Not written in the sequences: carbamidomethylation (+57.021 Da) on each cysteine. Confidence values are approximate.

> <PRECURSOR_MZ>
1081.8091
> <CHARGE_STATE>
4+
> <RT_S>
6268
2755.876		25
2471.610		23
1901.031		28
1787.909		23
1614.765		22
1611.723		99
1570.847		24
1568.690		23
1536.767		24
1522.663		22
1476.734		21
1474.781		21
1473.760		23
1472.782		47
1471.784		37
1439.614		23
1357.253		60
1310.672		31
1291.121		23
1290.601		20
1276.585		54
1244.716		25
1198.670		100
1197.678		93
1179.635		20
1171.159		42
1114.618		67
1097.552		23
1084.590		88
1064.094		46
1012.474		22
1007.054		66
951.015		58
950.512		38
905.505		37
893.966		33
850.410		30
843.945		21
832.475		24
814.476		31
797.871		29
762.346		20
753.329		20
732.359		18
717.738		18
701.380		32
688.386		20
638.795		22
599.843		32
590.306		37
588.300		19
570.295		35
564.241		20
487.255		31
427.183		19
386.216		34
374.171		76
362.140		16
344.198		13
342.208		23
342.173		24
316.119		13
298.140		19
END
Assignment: NNLELEHPDVDYTAPEFLTLIITDVGAMKPEAVGEELIK
Match confidence: 90%
Molecular formula: C194H307N45O64S; Theoretical neutral mass: 4323.1872 Da
Fragment assignments: 1611.723 [b14], 1084.590 [y10], 374.171 [internal PEF], 1007.054 [y19++], 1357.253 [y25++], 951.015 [y18++ isotope], 1276.585 [b11], 1472.782 [y14 isotope], 950.512 [y18++], 1471.784 [y14], 893.966 [y17++], 487.255 [internal PEFL], 850.410 [b7], 342.173 [b3], 1570.847 [y15], 638.795 [b11++], 1522.663 [b13-H2O], 762.346 [b13-NH3++], 688.386 [y6], 427.183 [internal PDVD], 298.140 [internal APE], 588.300 [internal PEFLT]

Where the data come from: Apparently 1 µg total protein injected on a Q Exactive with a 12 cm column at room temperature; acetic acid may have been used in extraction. The proteins were cleaved with trypsin. Frag. method: HCD.